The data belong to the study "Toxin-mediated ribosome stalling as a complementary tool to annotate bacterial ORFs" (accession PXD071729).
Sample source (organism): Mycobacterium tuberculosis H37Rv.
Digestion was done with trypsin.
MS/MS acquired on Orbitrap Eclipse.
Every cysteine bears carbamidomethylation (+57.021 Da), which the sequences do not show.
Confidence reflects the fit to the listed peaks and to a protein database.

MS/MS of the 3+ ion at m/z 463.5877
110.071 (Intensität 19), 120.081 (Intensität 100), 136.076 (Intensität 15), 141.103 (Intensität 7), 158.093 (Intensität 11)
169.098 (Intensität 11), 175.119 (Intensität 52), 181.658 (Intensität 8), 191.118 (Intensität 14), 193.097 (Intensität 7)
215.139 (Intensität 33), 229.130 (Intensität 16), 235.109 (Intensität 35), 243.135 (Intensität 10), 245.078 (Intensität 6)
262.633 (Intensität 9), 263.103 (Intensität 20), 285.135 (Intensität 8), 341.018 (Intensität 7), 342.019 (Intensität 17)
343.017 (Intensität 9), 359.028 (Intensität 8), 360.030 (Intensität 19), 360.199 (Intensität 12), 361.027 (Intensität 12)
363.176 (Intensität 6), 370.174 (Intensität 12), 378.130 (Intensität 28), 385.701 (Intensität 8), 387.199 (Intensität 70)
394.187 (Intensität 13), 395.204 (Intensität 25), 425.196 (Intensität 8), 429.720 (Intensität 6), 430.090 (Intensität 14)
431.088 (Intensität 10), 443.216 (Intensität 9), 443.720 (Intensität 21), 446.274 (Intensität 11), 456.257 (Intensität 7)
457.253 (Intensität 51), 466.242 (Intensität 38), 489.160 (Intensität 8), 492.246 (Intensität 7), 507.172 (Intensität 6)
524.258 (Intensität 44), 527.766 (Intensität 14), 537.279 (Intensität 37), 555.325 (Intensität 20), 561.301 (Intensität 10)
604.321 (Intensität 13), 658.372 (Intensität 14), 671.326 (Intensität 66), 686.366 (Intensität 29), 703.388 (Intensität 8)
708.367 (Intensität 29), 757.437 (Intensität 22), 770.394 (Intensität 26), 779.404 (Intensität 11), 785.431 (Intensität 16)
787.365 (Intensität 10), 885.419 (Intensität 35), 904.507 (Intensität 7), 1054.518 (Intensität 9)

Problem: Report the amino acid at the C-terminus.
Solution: It is arginine (R).

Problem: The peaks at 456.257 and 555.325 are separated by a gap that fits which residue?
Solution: Difference 99.068, in line with valine (V) (residue mass 99.068).

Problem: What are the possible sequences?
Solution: RGELVMVFPGGAR
Probability correct: 99%

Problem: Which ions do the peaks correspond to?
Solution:
m/z 120.08: imm(F)
m/z 158.09: y1-NH3
m/z 175.12: y1
m/z 229.13: y5++
m/z 360.20: y4
m/z 456.26: b4
m/z 457.25: y5
m/z 555.33: b5
m/z 604.32: y6
m/z 658.37: a6
m/z 686.37: b6
m/z 703.39: y7
m/z 757.44: a7
m/z 785.43: b7
Probably co-isolated: TWHPHQVPAFLAAGYR/4 at m/z 463.49, with y3 395.20, b3 425.20, y4 466.24, y5 537.28, b6 787.37, b9 1054.52